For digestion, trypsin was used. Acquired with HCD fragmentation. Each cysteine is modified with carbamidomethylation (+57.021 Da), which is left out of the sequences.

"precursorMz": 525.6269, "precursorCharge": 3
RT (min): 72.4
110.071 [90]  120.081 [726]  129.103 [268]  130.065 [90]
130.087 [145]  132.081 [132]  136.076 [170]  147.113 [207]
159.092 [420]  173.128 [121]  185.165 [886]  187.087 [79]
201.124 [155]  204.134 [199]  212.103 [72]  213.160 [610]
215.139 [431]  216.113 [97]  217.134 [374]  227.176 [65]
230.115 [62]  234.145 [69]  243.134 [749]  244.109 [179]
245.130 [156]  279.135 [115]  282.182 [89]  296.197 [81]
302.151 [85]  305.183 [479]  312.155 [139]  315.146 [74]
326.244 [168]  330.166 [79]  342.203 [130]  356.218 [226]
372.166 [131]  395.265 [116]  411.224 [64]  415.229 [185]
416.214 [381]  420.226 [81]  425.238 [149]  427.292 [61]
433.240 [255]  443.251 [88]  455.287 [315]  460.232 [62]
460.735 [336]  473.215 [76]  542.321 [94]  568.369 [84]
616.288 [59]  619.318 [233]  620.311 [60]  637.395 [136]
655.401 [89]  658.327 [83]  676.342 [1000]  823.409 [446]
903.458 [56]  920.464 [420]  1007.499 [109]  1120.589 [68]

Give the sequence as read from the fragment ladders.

The 3+ precursor ion, m/z 525.6269, has neutral mass 1573.859 Da.

y ladder (C-terminus first), start = water + proton (19.018):
y1 147.113: +128.095 = K
y2 204.134: +57.021 = G
y3 305.183: +101.049 = T
y4 433.240: +128.057 = Q
y5 619.318: +186.078 = W
y6 676.342: +57.024 = G
y7 823.409: +147.067 = F
y8 920.464: +97.055 = P
y9 1007.499: +87.035 = S
y10 1120.589: +113.090 = L/I
MH+ minus the last y ion: 454.28 = residues left unassigned

For the b series, read from the N-terminus and start from a proton (1.007):
b2 213.160: +212.153 = possibly L/I + V (order not shown)
b3 326.244: +113.084 = L/I
b4 455.287: +129.043 = E
b5 568.369: +113.082 = L/I
b6 655.401: +87.032 = S

Combined: {212.153}LELSPFGWQTGK. These steps give only the mass of each gap. L = Leu or Ile.

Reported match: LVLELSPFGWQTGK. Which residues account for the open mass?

212.153: LV, 212.152 by calculation
Its calculated mass is 1573.850 Da, and the precursor gives 1573.859.

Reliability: 0.99
Fragment annotation:
Imm-F: 120.081
y1-H2O: 129.103
y1-NH3: 130.087
y1: 147.113
Imm-W: 159.092
internal LS-CO: 173.128
a2: 185.165
internal LS: 201.124
y2: 204.134
internal QT-H2O: 212.103
b2: 213.160
internal LE-CO: 215.139
internal GW-CO: 216.113
internal PF-CO: 217.134
internal QT: 230.115
internal LE: 243.134
internal GW: 244.109
internal PF: 245.130
internal PFG: 302.151
y3: 305.183
internal ELS-H2O: 312.155
internal WQ: 315.146
b3: 326.244
internal ELS: 330.166
internal VLE: 342.203
internal LEL: 356.218
internal GWQ: 372.166
y4-H2O: 415.229
y4-NH3: 416.214
a4: 427.292
y4: 433.240
internal LELS: 443.251
b4: 455.287
y8++: 460.735
internal GWQT: 473.215
b5: 568.369
internal PFGWQ: 616.288
y5: 619.318
b6-H2O: 637.395
b6: 655.401
y6-H2O: 658.327
y6: 676.342
y7: 823.409
y8: 920.464
y9: 1007.499
y10: 1120.589